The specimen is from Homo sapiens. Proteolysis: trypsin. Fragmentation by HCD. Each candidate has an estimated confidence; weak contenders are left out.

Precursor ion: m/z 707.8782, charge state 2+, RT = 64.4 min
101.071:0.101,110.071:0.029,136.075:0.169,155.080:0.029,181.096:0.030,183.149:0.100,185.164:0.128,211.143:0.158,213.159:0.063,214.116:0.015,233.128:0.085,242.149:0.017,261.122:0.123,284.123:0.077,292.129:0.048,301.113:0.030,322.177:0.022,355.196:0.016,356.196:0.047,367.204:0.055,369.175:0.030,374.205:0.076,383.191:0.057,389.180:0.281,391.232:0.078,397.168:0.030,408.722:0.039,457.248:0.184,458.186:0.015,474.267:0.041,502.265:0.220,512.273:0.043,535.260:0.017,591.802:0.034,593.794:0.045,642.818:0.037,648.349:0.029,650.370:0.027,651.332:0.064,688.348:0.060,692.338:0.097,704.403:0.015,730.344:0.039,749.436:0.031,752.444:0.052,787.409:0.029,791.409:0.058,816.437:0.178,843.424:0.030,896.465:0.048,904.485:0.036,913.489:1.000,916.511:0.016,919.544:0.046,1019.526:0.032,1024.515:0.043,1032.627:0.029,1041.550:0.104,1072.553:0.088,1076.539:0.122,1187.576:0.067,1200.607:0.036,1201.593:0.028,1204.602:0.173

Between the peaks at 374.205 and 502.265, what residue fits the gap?
The two peaks differ by 128.060; this matches glutamine (Q), residue mass 128.059.

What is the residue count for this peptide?
12 residues.

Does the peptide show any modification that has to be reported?
The answer is yes: carbamidomethylation on C9.

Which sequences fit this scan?
LPYQPPALC[Carbamidomethyl]SLR (99%)

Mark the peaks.
535.260 = y4 | 648.349 = y5 | 816.437 = y7 | 408.722 = y7++ | 913.489 = y8 | 457.248 = y8++ | 1041.550 = y9 | 1204.602 = y10 | 651.332 = y11++ | 211.143 = b2 | 374.205 = b3 | 502.265 = b4 | 896.465 = y8-NH3 | 1024.515 = y9-NH3 | 512.273 = y9-H2O++ | 1187.576 = y10-NH3 | 642.818 = y11-NH3++ | 356.196 = b3-H2O | 183.149 = a2 | 474.267 = a4 | 233.128 = PY-CO internal | 261.122 = PY internal | 292.129 = YQ internal | 389.180 = PYQ internal | 101.071 = imm. Q | 136.075 = imm. Y

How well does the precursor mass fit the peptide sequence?
The mass error is -1.4 ppm, as the calculated m/z is 707.8792.

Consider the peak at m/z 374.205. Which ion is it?
It is b3 at m/z 374.205: the first 3 residues (LPY), charge 1+.

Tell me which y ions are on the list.
y4, y5, y7, y8, y9, y10 and y11.

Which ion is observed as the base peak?
The ion y8 gives the peak at m/z 913.489; it corresponds to the last 8 residues (PPALCSLR), charge 1+.